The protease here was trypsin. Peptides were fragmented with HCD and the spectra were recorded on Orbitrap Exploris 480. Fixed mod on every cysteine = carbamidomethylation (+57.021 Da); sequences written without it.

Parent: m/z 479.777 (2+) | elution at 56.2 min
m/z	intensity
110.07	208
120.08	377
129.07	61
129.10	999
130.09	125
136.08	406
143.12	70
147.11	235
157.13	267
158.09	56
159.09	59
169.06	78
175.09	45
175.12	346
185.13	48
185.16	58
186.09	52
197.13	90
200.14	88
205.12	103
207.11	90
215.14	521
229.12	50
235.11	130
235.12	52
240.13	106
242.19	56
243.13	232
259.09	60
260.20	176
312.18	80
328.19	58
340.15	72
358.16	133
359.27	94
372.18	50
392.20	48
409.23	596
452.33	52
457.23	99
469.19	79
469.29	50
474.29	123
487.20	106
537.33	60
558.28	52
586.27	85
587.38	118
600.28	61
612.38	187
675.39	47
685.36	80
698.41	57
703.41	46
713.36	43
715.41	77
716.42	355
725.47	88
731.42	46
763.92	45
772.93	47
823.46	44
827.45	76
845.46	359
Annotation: 129.10 is y1-H2O; 130.09 is y1-NH3; 147.11 is y1; 215.14 is a2; 242.19 is y2-H2O; 243.13 is b2; 260.20 is y2; 328.19 is int. IDV; 340.15 is int. EID-H2O; 358.16 is int. EID; 359.27 is y3; 372.18 is b3; 457.23 is int. EIDV; 474.29 is y4; 487.20 is int. EEID; 587.38 is y5; 698.41 is y6-H2O; 716.42 is y6; 827.45 is y7-H2O; 845.46 is y7
Sequences that fit:
#1 IEEIDVLK [very strong]
Modifications: none | Molecular formula: C43H75N9O15 | Theoretical neutral mass: 957.5383 Da | Share of listed intensity explained: 46% | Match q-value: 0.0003 | Observed mass: 957.539 Da | Order not fixed by the main ion series: none